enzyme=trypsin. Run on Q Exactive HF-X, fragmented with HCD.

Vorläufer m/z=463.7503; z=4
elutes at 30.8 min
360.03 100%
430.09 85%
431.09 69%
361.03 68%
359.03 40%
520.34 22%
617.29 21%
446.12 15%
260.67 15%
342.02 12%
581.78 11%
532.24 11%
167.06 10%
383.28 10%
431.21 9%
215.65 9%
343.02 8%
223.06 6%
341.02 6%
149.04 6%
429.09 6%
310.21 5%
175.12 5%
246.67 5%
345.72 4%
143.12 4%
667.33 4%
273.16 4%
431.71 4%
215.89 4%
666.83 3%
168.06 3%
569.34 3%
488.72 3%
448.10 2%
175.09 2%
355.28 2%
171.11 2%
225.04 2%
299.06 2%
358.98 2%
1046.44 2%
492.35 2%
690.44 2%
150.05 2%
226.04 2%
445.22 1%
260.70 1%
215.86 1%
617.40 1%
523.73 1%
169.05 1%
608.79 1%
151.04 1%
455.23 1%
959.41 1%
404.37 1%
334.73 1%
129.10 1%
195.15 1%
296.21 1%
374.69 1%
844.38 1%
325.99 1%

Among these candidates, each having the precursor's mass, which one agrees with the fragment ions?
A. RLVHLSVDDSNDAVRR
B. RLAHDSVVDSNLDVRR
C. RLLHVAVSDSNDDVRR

Option C, RLLHVAVSDSNDDVRR.

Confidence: very strong, 99%
Peak annotations: y1+ 175.12, y3++ 215.65, y4++ 273.16, y8++ 488.72, y9++ 532.24, y10++ 581.78, y11++ 617.29, y12++ 666.83, b3+ 383.28, b4+ 520.34, b4++ 260.67, b5++ 310.21, b6+ 690.44, b6++ 345.72, y8-NH3+ 959.41, y9-NH3++ 523.73, a3+ 355.28, y12++ isotope 667.33